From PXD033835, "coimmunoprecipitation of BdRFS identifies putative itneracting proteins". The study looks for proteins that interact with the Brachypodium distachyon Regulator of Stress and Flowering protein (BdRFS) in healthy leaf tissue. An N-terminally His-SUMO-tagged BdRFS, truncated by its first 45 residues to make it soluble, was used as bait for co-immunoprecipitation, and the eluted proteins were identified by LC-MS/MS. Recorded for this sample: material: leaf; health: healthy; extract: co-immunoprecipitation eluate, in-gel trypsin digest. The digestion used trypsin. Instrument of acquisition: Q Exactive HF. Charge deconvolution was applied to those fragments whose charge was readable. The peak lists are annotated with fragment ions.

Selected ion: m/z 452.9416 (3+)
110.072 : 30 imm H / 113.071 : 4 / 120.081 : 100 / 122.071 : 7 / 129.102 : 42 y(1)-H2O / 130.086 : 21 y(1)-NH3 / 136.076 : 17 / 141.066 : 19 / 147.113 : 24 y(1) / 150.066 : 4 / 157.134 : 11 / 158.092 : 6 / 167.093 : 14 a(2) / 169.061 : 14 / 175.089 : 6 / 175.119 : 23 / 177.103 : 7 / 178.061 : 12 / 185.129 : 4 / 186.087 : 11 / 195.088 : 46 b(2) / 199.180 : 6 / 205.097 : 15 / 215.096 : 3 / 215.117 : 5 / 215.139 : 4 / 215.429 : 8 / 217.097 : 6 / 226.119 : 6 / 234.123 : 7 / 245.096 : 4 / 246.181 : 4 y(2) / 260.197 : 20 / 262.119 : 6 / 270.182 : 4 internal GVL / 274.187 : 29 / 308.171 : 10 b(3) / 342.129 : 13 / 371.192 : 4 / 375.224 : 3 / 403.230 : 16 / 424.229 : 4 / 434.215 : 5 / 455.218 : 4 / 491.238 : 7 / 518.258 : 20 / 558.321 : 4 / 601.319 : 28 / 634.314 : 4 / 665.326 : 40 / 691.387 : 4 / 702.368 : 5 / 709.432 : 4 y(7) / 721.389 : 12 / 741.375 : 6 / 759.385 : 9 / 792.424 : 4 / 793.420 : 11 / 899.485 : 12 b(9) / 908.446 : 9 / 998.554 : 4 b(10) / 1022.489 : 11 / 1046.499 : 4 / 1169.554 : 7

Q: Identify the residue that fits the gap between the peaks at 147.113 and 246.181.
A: The spacing of 99.068 matches valine (V), whose residue mass is 99.068.

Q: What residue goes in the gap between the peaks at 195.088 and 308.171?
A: The gap equals 113.083 and corresponds to leucine or isoleucine (L/I), which has a residue mass of 113.084.

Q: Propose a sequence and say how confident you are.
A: {"GHILNLGHGVLVK": "confident, 99%"}

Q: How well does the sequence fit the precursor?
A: Error in ppm: -0.6 (calculated m/z 452.9419).

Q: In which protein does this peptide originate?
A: Uroporphyrinogen decarboxylase (LOC100835226, A0A0Q3KCU5), residues 355 to 367.